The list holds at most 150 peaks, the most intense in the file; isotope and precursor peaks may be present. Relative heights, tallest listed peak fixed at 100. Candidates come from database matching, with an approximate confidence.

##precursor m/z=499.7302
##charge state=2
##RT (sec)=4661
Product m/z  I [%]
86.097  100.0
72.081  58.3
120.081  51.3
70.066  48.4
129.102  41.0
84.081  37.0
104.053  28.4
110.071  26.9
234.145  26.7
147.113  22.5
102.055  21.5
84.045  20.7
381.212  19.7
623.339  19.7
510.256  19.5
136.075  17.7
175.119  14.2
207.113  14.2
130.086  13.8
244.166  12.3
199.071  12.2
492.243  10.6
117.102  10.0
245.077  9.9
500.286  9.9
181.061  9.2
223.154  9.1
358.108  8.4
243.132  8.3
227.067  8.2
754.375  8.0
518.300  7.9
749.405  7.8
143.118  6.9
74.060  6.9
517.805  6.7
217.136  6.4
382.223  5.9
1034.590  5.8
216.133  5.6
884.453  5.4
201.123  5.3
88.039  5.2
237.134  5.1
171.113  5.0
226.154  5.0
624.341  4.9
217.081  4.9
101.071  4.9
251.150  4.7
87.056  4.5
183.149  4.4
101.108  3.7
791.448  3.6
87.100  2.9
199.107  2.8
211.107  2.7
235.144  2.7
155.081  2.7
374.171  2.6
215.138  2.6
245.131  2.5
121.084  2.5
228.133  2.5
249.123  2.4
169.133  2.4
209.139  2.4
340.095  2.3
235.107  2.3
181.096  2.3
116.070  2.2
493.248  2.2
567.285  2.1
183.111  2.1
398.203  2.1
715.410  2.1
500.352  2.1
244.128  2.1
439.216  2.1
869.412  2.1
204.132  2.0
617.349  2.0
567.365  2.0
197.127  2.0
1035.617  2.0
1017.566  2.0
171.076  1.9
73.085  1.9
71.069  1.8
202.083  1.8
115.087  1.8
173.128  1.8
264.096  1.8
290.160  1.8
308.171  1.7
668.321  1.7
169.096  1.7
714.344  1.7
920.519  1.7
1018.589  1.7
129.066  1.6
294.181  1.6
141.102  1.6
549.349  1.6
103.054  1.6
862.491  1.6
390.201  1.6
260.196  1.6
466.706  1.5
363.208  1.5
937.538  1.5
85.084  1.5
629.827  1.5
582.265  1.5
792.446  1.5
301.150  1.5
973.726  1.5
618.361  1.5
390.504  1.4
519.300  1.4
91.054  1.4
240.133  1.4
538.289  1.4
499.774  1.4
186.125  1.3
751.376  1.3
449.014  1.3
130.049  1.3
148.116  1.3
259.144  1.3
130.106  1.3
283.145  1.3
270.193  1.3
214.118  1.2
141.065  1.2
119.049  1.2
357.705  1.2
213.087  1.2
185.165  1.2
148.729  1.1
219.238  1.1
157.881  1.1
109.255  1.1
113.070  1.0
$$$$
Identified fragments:
- y1, 147.113
- y2, 234.145
- y3, 381.212
- y4, 510.256
- y5, 623.339
- y6, 754.375
- y7, 869.412
- b2, 245.077
- y1-H2O, 129.102
- y1-NH3, 130.086
- y2-H2O, 216.133
- y4-H2O, 492.243
- b2-H2O, 227.067
- b3-H2O, 358.108
- a1, 102.055
- a2, 217.081
- int(FS-CO), 207.113
- int(LE-CO), 215.138
- int(ML-CO), 217.136
- int(FS), 235.107
- int(LE), 243.132
- int(ML), 245.131
- int(MLE), 374.171
- int(LEF), 390.201
- immonium E-H2O, 84.045
- immonium K-NH3, 84.081
- immonium L/I, 86.097
- immonium D, 88.039
- immonium K, 101.108
- immonium M, 104.053
- immonium F, 120.081
- immonium K-NH3 isotope, 85.084
- immonium L/I isotope, 87.100
- immonium F isotope, 121.084
- y1-H2O isotope, 130.106
- y1 isotope, 148.116
- y4-H2O isotope, 493.248
- y5 isotope, 624.341
Proposed sequence: EDMLEFSK
How sure: near certain, 99%
Modified residues: none; Formula: C43H67N9O16S; Calculated monoisotopic mass: 997.4426 Da; Error: +3.2 ppm; Matched intensity: 54%; Protein: RING-type E3 ubiquitin transferase (MEDL_7180, A0A8S3Q8S7); Residues: 295-302; Residues the ladder does not order: none

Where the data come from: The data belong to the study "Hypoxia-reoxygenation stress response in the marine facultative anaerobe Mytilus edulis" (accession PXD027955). The biological source of the sample is Mytilus edulis. Sample conditions: material: digestive gland mitochondria; extract: phosphoprotein enrichment; treatment: hypoxia-reoxygenation (10 min anoxia, 15 min reoxygenation). Protein cleavage by trypsin. The mass spectrometer used for acquisition was Q Exactive.